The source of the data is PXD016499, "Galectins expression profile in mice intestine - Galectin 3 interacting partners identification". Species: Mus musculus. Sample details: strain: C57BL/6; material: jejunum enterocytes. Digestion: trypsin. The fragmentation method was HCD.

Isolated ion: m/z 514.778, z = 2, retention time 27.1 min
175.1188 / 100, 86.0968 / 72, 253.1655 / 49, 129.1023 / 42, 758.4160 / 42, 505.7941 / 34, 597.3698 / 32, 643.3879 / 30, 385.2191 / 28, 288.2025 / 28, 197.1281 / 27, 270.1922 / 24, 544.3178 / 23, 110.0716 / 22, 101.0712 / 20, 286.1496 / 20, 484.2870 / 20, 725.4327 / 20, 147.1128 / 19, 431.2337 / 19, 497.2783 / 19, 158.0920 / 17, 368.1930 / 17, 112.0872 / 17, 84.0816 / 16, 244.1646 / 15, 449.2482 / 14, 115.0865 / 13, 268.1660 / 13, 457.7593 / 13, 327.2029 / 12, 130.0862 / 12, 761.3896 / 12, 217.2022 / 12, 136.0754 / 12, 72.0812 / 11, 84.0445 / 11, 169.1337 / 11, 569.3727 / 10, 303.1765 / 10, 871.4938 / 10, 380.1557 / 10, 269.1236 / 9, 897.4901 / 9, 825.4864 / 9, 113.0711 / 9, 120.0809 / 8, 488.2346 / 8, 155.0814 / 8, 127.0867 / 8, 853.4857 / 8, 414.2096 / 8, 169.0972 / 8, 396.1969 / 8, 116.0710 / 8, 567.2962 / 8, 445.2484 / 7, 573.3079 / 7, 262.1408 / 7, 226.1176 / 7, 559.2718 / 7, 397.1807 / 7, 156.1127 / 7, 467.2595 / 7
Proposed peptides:
1. (+26.02)-IGASTQAAQR: fairly confident
Mods: an acetaldehyde adduct on the N-terminus
Theoretical neutral mass: 1027.5411 Da
Cleavages seen: 6 of 9
Source protein: Carboxylesterase 1D (Ces1d, Q8VCT4)
Residues the ladder does not order: I1-G2, S4-T5
Fragment annotation:
| m/z | ion |
|---|---|
| 84.0445 | Imm-Q-NH3 |
| 86.0968 | Imm-L/I |
| 101.0712 | Imm-Q |
| 112.0872 | Imm-R-NH3 |
| 158.0920 | y(1)-NH3+ |
| 169.1337 | a(2)+ |
| 175.1188 | y(1)+ |
| 197.1281 | b(2)+ |
| 268.1660 | b(3)+ |
| 286.1496 | y(2)-NH3+ |
| 303.1765 | y(2)+ |
| 445.2484 | y(4)+ |
| 573.3079 | y(5)+ |
| 761.3896 | y(7)+ |